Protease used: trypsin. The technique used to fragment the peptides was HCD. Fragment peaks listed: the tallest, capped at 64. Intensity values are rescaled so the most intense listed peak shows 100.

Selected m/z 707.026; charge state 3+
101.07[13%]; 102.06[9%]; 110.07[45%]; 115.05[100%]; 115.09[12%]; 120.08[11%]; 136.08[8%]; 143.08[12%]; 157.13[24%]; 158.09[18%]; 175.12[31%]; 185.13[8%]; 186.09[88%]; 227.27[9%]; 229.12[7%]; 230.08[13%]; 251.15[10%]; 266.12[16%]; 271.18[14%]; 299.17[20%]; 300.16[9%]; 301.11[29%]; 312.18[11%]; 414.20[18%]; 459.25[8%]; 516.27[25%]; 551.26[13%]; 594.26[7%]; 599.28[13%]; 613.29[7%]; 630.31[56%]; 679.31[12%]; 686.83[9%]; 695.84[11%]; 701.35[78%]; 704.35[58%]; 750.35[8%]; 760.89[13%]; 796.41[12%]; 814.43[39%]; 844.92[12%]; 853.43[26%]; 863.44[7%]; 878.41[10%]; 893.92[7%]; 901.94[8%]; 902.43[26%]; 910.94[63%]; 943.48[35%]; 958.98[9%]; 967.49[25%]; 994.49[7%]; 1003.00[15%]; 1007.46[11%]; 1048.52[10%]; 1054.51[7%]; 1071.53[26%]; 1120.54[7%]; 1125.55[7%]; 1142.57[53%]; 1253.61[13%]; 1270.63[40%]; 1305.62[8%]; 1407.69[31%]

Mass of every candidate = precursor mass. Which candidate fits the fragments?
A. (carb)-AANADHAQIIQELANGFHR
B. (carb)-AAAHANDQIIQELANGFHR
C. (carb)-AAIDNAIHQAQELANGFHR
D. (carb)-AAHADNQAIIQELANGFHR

(carb)-AAIDNAIHQAQELANGFHR, candidate C.

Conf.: 0.90
Annotated peaks: Imm-Q = 101.07, Imm-E = 102.06, Imm-H = 110.07, b1 = 115.05, Imm-F = 120.08, internal AI-28 = 157.13, a2 = 158.09, y1 = 175.12, internal AI = 185.13, b2 = 186.09, internal ID = 229.12, internal DN = 230.08, internal IH = 251.15, internal HQ = 266.12, a3 = 271.18, b3 = 299.17, internal AID = 300.16, internal DNA = 301.11, y2 = 312.18, b4 = 414.20, y3 = 459.25, y4 = 516.27, b6 = 599.28, y5-17 = 613.29, y5 = 630.31, y12-17(2+) = 695.84, y6 = 701.35, y12(2+) = 704.35, y13(2+) = 760.89, y14(2+) = 796.41, y7 = 814.43, y15-17(2+) = 844.92, y15(2+) = 853.43, y16-18(2+) = 901.94, y16-17(2+) = 902.43, y16(2+) = 910.94, y8 = 943.48, y17-17(2+) = 958.98, y17(2+) = 967.49, y18-17(2+) = 994.49, y18(2+) = 1003.00, b10 = 1048.52, y9-17 = 1054.51, y9 = 1071.53, y10-17 = 1125.55, y10 = 1142.57, y11-17 = 1253.61, y11 = 1270.63, b12 = 1305.62, y12 = 1407.69